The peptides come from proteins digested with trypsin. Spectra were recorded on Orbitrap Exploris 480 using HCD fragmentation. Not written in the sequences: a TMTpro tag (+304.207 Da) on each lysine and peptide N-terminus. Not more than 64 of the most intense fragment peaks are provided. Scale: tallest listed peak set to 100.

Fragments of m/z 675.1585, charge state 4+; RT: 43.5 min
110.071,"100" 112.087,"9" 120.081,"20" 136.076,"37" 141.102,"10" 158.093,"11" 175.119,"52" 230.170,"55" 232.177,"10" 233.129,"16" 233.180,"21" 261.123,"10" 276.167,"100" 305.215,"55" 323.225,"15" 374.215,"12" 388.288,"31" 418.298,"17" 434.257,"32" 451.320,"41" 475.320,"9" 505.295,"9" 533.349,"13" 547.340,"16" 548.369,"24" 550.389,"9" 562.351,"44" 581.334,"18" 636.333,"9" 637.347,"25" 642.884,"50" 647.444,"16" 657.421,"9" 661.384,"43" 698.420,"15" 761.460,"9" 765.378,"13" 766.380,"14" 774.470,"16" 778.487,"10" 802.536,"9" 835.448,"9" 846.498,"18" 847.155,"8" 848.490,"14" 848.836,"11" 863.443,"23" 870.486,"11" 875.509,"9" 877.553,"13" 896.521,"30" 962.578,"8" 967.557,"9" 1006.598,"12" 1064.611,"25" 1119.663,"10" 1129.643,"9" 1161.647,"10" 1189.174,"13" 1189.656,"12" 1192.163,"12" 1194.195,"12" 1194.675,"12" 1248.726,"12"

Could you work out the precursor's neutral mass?
(m/z − 1.00728) × 4 = 2696.605 Da.

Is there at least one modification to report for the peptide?
None.

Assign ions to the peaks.
451.320 = y1, 778.487 = y5, 877.553 = y6, 1006.598 = y7, 1248.726 = y9, 962.578 = y13²⁺, 434.257 = b1, 547.340 = b2, 661.384 = b3, 774.470 = b4, 875.509 = b5, 761.460 = y5-NH3, 112.087 = immonium R-NH3, 305.215 = tag ion

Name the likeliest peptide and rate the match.
1) ELNITAAKEIEVGGGRK, probability 99%

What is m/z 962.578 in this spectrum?
m/z 962.578 = y13²⁺; the last 13 residues (TAAKEIEVGGGRK), charge 2+.

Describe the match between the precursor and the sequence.
theoretical_mz=675.1574; error=+1.6 ppm.

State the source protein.
Small ribosomal subunit protein eS7 (RPS7, P62081), residues 42 to 58.